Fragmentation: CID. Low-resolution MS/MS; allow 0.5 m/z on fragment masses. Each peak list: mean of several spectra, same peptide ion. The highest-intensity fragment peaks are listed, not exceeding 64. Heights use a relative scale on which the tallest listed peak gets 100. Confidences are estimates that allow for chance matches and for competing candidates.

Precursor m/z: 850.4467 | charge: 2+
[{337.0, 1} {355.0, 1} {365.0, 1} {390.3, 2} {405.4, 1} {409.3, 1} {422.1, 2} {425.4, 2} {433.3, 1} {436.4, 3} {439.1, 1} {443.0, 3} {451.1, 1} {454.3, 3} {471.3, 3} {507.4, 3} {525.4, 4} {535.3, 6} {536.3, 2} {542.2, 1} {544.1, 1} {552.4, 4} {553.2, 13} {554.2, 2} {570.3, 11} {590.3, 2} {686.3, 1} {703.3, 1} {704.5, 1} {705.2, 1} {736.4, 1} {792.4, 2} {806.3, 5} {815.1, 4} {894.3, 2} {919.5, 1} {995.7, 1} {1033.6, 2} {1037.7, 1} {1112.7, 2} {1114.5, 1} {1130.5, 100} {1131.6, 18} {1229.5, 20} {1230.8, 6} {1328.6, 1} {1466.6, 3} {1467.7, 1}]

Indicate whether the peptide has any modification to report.
Negative.

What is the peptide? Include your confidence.
GLSNVVPNITDAEGVSK
Estimated confidence: very high
Also possible: none in contention

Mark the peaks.
390.3: y4
443.0: a5
454.3: b5-17
471.3: b5
552.4: b6-18
553.2: b6-17
554.2: b6-17 iso1
570.3: b6
590.3: y6
806.3: y8
894.3: b9
1130.5: y11
1131.6: y11 iso1
1229.5: y12
1466.6: b15
1467.7: b15 iso1

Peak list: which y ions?
y4, y6, y8, y11 and y12.